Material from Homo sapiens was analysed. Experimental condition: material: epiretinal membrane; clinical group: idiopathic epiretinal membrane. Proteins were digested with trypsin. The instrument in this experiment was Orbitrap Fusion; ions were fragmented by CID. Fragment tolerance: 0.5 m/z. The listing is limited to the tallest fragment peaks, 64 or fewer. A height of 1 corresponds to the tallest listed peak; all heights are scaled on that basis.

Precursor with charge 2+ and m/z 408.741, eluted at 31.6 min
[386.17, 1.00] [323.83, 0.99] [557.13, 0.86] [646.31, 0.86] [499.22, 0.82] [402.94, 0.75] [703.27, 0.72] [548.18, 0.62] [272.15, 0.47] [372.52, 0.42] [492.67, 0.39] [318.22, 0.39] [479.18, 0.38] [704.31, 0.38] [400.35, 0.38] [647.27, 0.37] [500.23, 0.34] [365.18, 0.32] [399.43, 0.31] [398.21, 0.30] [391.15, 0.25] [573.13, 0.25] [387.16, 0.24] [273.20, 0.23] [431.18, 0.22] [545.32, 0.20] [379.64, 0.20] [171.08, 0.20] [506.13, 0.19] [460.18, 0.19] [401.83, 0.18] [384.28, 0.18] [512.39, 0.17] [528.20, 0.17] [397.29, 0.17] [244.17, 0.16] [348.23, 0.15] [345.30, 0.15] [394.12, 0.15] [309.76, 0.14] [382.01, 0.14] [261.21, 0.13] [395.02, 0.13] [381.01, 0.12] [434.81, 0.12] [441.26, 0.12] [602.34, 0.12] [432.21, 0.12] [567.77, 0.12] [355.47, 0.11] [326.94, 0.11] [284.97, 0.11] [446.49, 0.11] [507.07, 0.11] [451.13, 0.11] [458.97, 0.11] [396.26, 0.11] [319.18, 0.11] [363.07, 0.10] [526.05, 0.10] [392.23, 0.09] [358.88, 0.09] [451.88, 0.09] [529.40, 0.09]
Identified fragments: 272.15 is y2+ | 386.17 is y3+ | 499.22 is y4+ | 646.31 is y5+ | 323.83 is y5++ | 703.27 is y6+ | 171.08 is b2+ | 318.22 is b3+ | 431.18 is b4+ | 545.32 is b5+ | 528.20 is b5-NH3+ | 399.43 is precursor-H2O++ | 387.16 is y3+ 13C | 500.23 is y4+ 13C | 647.27 is y5+ 13C | 704.31 is y6+ 13C
Sequence: LGFLNPR - 98%
Modified residues: none; Monoisotopic mass: 815.4654 Da; Matched intensity: 44%; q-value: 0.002; From protein: Tripeptidyl-peptidase 1 (TPP1, O14773); Protein positions: 500-506; Protein's organism: Homo sapiens; Cleavage: one end was not made by the enzyme